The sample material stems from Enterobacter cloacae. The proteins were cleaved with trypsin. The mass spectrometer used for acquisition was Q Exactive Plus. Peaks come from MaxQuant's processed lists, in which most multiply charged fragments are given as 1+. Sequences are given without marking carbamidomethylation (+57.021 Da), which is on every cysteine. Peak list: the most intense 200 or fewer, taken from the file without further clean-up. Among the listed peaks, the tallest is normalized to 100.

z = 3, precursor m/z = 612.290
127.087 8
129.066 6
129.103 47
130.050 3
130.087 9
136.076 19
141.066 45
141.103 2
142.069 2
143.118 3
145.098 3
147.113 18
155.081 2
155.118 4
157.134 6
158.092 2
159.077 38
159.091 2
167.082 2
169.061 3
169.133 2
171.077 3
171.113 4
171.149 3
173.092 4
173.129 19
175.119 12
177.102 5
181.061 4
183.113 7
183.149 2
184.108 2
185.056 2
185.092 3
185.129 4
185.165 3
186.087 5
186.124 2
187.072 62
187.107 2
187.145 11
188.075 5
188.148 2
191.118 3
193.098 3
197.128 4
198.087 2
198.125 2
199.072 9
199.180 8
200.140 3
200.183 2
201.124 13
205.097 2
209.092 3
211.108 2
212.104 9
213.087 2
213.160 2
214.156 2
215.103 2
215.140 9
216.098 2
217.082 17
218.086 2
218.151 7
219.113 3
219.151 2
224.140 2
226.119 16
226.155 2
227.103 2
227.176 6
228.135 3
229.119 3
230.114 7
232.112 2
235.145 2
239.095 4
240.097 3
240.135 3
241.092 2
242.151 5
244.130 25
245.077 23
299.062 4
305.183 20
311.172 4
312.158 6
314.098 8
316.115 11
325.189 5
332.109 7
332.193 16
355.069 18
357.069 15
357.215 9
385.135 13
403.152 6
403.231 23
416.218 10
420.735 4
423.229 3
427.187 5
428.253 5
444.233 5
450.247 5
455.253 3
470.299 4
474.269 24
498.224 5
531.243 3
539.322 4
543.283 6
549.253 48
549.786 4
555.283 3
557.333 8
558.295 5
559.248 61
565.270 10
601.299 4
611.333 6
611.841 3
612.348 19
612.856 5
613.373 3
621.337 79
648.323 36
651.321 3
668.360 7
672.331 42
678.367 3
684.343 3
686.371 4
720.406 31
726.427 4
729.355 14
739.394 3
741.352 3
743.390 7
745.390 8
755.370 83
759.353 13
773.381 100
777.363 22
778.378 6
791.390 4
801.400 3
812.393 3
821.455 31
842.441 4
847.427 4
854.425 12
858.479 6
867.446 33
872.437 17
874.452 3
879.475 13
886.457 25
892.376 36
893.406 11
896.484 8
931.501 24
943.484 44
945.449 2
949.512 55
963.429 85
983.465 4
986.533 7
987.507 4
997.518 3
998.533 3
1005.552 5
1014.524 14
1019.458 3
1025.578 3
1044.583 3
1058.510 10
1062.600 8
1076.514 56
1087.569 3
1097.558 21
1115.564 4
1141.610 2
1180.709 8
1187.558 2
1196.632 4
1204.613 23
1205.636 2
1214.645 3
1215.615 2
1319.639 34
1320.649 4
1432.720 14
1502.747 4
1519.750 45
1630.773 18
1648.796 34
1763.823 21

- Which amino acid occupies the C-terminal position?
  It is lysine (K).

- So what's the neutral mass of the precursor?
  Result 1833.848 Da; calc: (m/z − 1.00728) × 3.

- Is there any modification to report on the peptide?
  No, none.

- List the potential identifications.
  1. ADESIDKLADEVDESAK (firm)

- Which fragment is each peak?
  147.113: y1+, 218.151: y2+, 305.183: y3+, 549.253: y5+, 648.323: y6+, 777.363: y7+, 963.429: y9+, 1076.514: y10+, 1204.613: y11+, 1319.639: y12+, 1432.720: y13+, 1519.750: y14+, 1648.796: y15+, 1763.823: y16+, 187.072: b2+, 316.115: b3+, 403.152: b4+, 759.353: b7+, 872.437: b8+, 943.484: b9+, 1058.510: b10+, 129.103: y1-H2O+, 130.087: y1-NH3+, 200.140: y2-H2O+, 201.124: y2-NH3+, 416.218: y4-H2O+, 531.243: y5-H2O+, 651.321: y12-H2O++, 1630.773: y15-H2O+, 169.061: b2-H2O+, 385.135: b4-H2O+, 498.224: b5-H2O+, 854.425: b8-H2O+, 159.077: a2+, 314.098: int DES-H2O, 332.109: int DES, 357.215: int IDK, 428.253: int DKLA, 470.299: int IDKL, 188.075: b2+ iso1, 219.151: y2+ iso1, 778.378: y7+ iso1, 1205.636: y11+ iso1, 1320.649: y12+ iso1

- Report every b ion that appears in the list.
  b2, b3, b4, b7, b8, b9 and b10.

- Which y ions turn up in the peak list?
  y1, y2, y3, y5, y6, y7, y9, y10, y11, y12, y13, y14, y15 and y16.